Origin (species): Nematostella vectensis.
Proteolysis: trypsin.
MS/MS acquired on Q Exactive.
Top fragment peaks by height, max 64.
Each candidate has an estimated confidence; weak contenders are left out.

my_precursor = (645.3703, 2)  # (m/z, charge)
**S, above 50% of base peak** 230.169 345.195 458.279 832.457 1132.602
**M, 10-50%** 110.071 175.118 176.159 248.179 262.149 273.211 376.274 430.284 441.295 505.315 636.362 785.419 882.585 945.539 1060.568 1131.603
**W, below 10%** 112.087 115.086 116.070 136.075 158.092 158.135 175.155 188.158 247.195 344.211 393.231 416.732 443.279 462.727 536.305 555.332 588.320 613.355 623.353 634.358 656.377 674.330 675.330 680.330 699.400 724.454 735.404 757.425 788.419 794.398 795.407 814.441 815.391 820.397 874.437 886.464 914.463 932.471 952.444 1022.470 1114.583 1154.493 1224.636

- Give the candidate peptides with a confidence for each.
  #1 [TMT6plex]-DLPTEEK[TMT6plex] (prob. 99%)

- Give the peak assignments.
  b1: 345.195
y5: 832.457
intact tag: 230.169
b2: 458.279
y1: 376.274
a2: 430.284
y6: 945.539
y2: 505.315
b5: 785.419
precursor-18^2+: 636.362
y3: 634.358
y4: 735.404
b6: 914.463
b3: 555.332
y5-18: 814.441
b4: 656.377
y5^2+: 416.732
a6: 886.464
a5: 757.425

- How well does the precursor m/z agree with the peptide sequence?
  A theoretical m/z of 645.3713 puts the error at -1.5 ppm.